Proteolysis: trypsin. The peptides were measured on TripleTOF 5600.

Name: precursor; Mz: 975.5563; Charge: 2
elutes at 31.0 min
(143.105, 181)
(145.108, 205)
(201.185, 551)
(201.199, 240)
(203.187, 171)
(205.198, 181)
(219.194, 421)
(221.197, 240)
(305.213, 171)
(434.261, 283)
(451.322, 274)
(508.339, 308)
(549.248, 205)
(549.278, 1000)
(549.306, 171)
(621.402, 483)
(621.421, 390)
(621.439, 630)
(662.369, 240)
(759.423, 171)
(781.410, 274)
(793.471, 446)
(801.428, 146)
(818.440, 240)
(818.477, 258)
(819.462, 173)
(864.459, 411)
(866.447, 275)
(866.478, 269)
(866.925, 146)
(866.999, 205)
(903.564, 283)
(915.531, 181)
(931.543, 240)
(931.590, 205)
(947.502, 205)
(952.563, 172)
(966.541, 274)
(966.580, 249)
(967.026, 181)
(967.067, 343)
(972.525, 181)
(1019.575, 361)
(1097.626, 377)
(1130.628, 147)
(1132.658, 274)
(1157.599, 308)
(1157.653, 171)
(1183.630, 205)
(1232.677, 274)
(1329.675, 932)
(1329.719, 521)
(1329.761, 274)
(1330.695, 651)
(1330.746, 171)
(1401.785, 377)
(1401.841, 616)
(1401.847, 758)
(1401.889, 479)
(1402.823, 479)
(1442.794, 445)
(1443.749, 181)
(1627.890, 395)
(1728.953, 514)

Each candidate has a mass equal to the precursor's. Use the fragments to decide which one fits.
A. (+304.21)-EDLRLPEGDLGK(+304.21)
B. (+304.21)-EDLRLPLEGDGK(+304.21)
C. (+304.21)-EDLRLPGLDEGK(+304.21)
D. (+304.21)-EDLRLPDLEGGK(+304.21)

(+304.21)-EDLRLPEGDLGK(+304.21), listed as A.

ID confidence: 0.99
What each peak is: 305.213 is whole tag, 434.261 is b1, 451.322 is y1, 508.339 is y2, 549.278 is b2, 621.421 is y3, 662.369 is b3, 793.471 is y5, 801.428 is b4-NH3, 818.477 is b4, 903.564 is a5, 931.543 is b5, 966.541 is parent-H2O^2, 1019.575 is y7, 1132.658 is y8, 1157.653 is b7, 1329.675 is b9, 1401.841 is y10, 1442.794 is b10